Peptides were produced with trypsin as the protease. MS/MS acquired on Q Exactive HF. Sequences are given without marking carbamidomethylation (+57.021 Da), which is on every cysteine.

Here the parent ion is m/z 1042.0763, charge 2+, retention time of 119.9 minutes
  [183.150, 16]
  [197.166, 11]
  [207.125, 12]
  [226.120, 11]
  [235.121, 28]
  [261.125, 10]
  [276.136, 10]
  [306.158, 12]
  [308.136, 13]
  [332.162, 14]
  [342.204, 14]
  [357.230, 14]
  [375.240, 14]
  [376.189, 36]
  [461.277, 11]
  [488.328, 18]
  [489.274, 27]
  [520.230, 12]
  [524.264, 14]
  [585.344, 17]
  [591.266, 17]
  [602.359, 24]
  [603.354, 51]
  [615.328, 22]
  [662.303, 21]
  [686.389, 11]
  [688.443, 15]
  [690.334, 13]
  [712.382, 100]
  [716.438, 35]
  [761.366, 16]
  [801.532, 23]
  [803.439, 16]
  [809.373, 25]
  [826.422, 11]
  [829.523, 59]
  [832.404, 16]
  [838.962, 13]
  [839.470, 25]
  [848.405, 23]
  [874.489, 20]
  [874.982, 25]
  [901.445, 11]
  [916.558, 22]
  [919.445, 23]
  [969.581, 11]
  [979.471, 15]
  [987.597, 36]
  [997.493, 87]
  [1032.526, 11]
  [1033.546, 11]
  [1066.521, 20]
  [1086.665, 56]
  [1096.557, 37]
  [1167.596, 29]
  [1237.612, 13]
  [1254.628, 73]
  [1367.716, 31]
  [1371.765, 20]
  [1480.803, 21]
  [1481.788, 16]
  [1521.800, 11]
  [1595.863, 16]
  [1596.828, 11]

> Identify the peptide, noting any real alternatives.
- KVFLDLLSAVGNNPHAAFGL 99%

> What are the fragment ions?
y6+ 615.33, y7+ 712.38, y8+ 826.42, y10+ 997.49, y11+ 1096.56, y12+ 1167.60, y13+ 1254.63, y14+ 1367.72, y15+ 1480.80, b3+ 375.24, b4+ 488.33, b5+ 603.35, b6+ 716.44, b7+ 829.52, b8+ 916.56, b9+ 987.60, b10+ 1086.67, b13+ 1371.77, b13++ 686.39, b15++ 803.44, b16++ 838.96, b17++ 874.49, y13-NH3+ 1237.61, b3-H2O+ 357.23, b5-H2O+ 585.34, b9-H2O+ 969.58, a6+ 688.44, a7+ 801.53, PH-CO internal 207.13, PH internal 235.12, AFG internal 276.14, PHA internal 306.16, LDL internal 342.20, FLD internal 376.19, FLDL internal 489.27, PHAAF internal 524.26, b16++ isotope 839.47

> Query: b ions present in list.
b3, b4, b5, b6, b7, b8, b9, b10, b13, b15, b16 and b17.

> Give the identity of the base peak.
The peak at m/z 712.382 is assigned to y7+, which represents the last 7 residues (PHAAFGL), charge 1+.

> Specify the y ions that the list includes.
y6, y7, y8, y10, y11, y12, y13, y14 and y15.

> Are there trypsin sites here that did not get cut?
After K1; 1 in total.